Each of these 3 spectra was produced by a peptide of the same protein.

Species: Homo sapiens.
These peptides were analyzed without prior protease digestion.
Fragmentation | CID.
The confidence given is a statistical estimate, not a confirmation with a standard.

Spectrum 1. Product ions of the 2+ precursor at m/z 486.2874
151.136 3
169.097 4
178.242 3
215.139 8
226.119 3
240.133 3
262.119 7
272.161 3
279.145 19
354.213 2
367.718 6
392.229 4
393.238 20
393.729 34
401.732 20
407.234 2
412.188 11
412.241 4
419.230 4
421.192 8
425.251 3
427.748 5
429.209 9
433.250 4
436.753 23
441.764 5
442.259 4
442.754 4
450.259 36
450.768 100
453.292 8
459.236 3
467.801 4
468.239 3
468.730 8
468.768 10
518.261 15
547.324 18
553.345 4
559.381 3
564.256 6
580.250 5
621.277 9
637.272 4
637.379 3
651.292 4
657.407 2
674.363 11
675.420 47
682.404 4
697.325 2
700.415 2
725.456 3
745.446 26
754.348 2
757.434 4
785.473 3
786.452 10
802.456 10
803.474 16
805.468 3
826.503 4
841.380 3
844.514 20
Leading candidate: APQKKFGPV
P(correct): 0.99
Alternatives: none found
Peak labels:
* 215.139 = y2
* 272.161 = y3
* 419.230 = y4
* 547.324 = y5
* 675.420 = y6
* 803.474 = y7
* 450.768 = y8^2
* 169.097 = b2
* 425.251 = b4
* 553.345 = b5
* 700.415 = b6
* 757.434 = b7
* 427.748 = b8^2
* 786.452 = y7-NH3
* 393.729 = y7-NH3^2
* 442.259 = y8-NH3^2
* 279.145 = b3-H2O
* 682.404 = b6-H2O
* 226.119 = int PQ
* 354.213 = int PQK
Probably co-isolated: APKRPPSAF, charge 2, m/z 485.78; its peaks: b4 453.292, y5 518.261, y6 674.363, y7 802.456, b8 805.468

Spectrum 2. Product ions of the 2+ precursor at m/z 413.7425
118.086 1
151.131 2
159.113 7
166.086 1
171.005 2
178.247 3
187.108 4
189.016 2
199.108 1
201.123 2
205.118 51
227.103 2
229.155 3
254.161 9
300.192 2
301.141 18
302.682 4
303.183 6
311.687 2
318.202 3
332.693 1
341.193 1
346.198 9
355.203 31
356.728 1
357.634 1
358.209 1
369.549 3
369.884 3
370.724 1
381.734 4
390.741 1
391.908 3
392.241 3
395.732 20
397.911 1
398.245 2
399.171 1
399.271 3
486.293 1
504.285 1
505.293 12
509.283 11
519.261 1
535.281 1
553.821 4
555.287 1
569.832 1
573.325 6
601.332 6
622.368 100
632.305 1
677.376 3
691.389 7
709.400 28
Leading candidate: RPSPAISV
P(correct): 0.99
Alternatives: none found
Peak labels:
* 118.086 = y1
* 205.118 = y2
* 318.202 = y3
* 486.293 = y5
* 573.325 = y6
* 254.161 = b2
* 341.193 = b3
* 509.283 = b5
* 622.368 = b6
* 311.687 = b6^2
* 709.400 = b7
* 355.203 = b7^2
* 187.108 = y2-H2O
* 300.192 = y3-H2O
* 302.682 = b6-H2O^2
* 691.389 = b7-H2O
* 346.198 = b7-H2O^2
* 201.123 = int IS

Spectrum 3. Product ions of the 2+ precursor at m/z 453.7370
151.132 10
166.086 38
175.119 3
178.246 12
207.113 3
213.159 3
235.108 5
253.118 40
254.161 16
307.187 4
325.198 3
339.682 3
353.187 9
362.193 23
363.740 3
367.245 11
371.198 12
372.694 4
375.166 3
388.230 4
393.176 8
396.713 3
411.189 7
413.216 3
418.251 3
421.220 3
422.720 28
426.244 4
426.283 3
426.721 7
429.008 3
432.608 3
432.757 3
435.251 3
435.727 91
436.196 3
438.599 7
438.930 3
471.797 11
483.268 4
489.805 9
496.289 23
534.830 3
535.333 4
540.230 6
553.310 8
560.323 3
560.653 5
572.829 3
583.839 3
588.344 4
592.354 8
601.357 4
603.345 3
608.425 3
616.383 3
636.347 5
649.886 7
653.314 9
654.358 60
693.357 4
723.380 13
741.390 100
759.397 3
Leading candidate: RPLEGTSF
P(correct): 0.99
Alternatives: none found
Peak labels:
* 166.086 = y1
* 253.118 = y2
* 411.189 = y4
* 540.230 = y5
* 653.314 = y6
* 254.161 = b2
* 367.245 = b3
* 496.289 = b4
* 553.310 = b5
* 654.358 = b6
* 741.390 = b7
* 371.198 = b7^2
* 235.108 = y2-H2O
* 393.176 = y4-H2O
* 636.347 = b6-H2O
* 723.380 = b7-H2O
* 362.193 = b7-H2O^2

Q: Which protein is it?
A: Zyxin (ZYX, Q15942).

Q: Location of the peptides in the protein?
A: RPSPAISV (5-12), APQKKFGPV (21-29), RPLEGTSF (475-482).

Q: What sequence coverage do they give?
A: 4% of the protein: 25 of 572 residues.